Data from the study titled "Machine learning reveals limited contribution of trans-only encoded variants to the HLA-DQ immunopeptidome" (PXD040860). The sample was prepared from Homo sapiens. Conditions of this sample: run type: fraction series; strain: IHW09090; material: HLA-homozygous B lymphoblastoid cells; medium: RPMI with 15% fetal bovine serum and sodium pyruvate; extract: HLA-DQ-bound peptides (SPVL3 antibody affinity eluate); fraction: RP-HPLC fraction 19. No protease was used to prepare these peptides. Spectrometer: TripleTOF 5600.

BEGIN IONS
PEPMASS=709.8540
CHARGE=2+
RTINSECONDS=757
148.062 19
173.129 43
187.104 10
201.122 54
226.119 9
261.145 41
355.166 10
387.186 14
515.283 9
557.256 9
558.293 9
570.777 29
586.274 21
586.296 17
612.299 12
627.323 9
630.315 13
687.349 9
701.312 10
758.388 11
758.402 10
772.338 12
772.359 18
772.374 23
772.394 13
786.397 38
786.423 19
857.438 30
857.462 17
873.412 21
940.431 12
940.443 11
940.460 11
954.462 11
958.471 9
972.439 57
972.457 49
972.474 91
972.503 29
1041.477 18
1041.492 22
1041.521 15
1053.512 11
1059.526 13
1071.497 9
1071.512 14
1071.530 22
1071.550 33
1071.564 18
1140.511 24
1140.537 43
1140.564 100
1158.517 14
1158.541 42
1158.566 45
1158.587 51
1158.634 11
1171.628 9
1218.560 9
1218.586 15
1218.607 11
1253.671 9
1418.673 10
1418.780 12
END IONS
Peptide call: VTADKDGVADVSIE
Match probability: 0.99
Alternative assignments: none
Modified residues: none
Intensity explained: 40%
Bond coverage: 10 of 13
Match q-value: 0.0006
Source protein: Superoxide dismutase [Cu-Zn] (SOD1, P00441)
Observed mass: 1417.693 Da
Order not shown by the fragments: V1-T2, A3-D4, G7-V8
Labelled peaks: 148.062: y1; 261.145: y2; 1218.586: y12; 201.122: b2; 387.186: b4; 515.283: b5; 630.315: b6; 786.397: b8; 857.438: b9; 972.457: b10; 1071.530: b11; 1158.566: b12; 612.299: b6-H2O; 954.462: b10-H2O; 1053.512: b11-H2O; 1140.564: b12-H2O; 570.777: b12-H2O^2; 627.323: b13-H2O^2; 173.129: a2; 758.402: a8